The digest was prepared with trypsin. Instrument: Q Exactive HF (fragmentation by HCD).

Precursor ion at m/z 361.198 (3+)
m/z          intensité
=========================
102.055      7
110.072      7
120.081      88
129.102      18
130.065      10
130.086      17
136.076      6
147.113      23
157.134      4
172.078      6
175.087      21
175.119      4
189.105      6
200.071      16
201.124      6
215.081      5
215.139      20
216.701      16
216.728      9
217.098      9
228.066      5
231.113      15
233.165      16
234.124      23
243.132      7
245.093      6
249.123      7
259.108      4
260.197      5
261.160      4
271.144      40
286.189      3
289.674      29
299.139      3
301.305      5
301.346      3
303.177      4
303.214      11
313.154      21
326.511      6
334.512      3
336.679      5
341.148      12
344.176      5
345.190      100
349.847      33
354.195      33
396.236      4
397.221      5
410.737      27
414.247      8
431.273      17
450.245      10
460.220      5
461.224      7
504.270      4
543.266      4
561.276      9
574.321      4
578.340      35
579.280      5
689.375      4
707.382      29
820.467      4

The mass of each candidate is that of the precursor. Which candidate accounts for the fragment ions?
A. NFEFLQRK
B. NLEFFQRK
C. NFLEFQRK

Option C, NFLEFQRK. Number of matched b and y ions: 5 for A, 5 for B and 9 for C.

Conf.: 99%
Matched peaks:
102.055,imm(E)
120.081,imm(F)
129.102,y1-H2O
130.086,y1-NH3
147.113,y1
215.139,internal LE-CO
233.165,internal FL-CO
234.124,a2
243.132,internal LE
245.093,b2-NH3
261.160,internal FL
286.189,y2-NH3
289.674,y4 2+
303.214,y2
345.190,y5-H2O 2+
354.195,y5 2+
410.737,y6 2+
414.247,y3-NH3
431.273,y3
561.276,internal EFQR
578.340,y4
689.375,y5-H2O
707.382,y5
820.467,y6